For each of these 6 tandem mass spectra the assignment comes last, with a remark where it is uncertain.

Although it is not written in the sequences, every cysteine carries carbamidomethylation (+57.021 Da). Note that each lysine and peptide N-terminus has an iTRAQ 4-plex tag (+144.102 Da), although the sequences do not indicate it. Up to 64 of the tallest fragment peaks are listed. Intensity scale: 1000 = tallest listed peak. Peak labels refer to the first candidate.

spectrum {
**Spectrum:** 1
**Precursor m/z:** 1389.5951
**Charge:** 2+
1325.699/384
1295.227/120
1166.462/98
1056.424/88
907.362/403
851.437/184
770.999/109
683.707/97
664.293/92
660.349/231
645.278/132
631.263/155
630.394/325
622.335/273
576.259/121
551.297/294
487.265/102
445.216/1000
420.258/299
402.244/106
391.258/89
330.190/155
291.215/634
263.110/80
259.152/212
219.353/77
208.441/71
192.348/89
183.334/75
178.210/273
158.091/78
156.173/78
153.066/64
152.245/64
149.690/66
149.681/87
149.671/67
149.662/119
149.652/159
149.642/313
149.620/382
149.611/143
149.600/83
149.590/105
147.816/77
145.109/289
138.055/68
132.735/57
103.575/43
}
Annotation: nothing assigned
Proposed peptide: no peptide assigned

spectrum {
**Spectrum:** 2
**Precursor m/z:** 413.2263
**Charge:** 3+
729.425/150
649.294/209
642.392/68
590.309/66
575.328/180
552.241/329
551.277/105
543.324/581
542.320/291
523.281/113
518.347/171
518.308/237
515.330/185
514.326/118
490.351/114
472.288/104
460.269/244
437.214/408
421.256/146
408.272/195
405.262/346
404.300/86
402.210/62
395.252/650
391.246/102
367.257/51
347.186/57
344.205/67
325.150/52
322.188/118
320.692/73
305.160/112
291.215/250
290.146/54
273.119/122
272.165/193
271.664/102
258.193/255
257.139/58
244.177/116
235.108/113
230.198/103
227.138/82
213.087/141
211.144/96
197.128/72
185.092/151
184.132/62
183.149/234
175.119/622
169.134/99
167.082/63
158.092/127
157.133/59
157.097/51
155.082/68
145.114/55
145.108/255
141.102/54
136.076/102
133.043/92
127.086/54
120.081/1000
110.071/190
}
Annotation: nothing assigned
Proposed peptide: unidentified

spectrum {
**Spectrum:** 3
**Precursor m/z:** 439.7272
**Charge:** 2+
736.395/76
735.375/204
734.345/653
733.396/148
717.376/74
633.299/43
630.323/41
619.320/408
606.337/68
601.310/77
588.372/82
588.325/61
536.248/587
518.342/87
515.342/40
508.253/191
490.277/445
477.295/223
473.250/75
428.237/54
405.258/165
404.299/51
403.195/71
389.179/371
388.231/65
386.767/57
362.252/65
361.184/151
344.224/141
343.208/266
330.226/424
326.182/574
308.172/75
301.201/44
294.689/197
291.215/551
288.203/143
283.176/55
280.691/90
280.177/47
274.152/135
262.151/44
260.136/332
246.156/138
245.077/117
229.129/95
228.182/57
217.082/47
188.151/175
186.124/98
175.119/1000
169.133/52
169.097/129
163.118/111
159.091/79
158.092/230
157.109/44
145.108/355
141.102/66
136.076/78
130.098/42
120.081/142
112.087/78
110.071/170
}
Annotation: nothing assigned
Proposed peptide: not identified

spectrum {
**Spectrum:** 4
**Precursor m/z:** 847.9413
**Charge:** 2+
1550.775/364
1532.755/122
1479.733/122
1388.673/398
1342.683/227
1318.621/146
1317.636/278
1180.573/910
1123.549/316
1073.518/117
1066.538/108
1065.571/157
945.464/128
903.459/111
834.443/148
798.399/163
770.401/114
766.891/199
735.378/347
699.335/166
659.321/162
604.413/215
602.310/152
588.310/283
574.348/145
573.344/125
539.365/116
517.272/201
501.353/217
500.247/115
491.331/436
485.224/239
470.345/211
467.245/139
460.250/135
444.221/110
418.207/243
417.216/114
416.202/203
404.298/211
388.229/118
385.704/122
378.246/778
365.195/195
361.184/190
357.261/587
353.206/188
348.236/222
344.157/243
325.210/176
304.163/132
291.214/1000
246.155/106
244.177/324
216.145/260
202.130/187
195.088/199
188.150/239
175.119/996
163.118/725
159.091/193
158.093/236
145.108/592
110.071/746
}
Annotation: nothing assigned
Proposed peptide: unidentified

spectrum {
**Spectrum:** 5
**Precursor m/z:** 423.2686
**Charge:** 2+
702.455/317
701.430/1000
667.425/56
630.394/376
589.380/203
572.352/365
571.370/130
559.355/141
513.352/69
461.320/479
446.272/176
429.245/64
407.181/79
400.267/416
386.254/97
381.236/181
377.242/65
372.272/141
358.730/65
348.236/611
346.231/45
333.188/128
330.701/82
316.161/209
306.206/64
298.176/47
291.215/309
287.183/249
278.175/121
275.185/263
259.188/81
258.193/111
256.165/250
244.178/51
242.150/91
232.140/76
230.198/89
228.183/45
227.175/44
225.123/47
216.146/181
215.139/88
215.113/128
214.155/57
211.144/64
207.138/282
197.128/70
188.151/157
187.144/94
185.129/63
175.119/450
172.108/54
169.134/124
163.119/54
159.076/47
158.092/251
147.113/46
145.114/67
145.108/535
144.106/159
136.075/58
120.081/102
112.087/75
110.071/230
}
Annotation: 175.119: y1; 232.140: y2; 333.188: y3; 446.272: y4; 559.355: y5; 630.394: y6; 216.146: b1; 287.183: b2; 400.267: b3; 513.352: b4; 158.092: y1-17; 215.113: y2-17; 316.161: y3-17; 429.245: y4-17; 188.151: a1; 259.188: a2; 372.272: a3; 112.087: immonium R-17; 145.108: tag ion
Proposed peptide: AALLTGR, 90%

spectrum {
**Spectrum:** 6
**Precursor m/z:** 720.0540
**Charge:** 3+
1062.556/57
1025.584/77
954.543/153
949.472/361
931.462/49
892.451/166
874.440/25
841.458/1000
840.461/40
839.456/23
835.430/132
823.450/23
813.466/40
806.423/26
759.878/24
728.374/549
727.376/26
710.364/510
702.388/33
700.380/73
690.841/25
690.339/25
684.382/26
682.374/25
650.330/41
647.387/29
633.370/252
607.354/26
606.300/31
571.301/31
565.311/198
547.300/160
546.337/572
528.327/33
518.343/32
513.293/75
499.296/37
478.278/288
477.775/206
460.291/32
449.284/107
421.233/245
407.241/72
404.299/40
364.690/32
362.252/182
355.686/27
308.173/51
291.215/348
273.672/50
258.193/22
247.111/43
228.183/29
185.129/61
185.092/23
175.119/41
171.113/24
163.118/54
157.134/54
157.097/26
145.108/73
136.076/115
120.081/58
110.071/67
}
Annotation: nothing assigned
Proposed peptide: unassigned

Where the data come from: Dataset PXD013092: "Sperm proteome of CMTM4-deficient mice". The sample was sourced from Mus musculus. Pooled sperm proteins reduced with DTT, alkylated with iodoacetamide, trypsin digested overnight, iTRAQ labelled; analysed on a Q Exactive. Sample details: material: sperm; itraq mix: Cmtm4 knockout and wild type. Proteins were cut into peptides with trypsin. The spectra were recorded on Q Exactive.